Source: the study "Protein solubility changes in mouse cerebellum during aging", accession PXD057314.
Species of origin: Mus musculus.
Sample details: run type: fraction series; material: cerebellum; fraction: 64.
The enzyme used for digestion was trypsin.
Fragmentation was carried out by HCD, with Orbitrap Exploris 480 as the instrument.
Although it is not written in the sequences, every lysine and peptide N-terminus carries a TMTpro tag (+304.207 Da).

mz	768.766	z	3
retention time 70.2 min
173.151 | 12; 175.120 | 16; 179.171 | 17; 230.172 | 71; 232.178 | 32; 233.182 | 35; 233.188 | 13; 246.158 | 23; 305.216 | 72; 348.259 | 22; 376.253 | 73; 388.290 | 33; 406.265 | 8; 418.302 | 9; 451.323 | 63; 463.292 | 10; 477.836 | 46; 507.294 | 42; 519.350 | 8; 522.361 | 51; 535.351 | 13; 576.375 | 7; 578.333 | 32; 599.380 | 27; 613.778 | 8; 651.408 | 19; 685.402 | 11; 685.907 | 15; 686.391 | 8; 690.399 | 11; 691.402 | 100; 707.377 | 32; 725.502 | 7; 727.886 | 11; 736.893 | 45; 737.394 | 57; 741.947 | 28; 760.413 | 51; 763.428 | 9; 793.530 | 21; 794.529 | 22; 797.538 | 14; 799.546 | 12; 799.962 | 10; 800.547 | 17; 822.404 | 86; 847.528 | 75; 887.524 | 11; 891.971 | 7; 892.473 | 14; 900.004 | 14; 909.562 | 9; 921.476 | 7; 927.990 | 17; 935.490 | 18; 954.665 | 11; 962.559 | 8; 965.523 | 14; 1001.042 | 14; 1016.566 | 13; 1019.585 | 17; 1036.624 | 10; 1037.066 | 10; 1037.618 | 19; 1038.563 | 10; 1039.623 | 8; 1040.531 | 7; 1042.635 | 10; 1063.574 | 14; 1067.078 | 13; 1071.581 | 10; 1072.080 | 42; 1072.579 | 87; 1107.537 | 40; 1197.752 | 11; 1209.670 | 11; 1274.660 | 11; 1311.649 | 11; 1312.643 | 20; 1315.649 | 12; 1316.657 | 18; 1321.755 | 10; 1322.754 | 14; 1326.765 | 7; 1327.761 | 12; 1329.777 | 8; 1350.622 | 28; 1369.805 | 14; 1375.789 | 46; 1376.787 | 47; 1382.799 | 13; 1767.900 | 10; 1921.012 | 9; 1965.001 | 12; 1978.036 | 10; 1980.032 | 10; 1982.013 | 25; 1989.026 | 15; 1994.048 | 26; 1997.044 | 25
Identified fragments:
whole tag	305.216
a1	348.259
b1	376.253
y1	451.323
y3^2	477.836
b2	507.294
y2	522.361
y4^2	535.351
b3	578.333
y5^2	599.380
y7^2	685.402
y7^2 iso1	685.907
b4	707.377
y8^2	741.947
b5	822.404
b11^2	891.971
b11^2 iso1	892.473
b6	935.490
y3	954.665
b8	1107.537
y5	1197.752
b10	1350.622
y7	1369.805
Peptide: AMAEDLGDQDKAK (very strong)
Intensity explained: 33%
Backbone bonds with an ion: 11 of 12
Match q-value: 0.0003
Observed mass: 2303.276 Da
Residues whose order the peaks leave open: G7-D8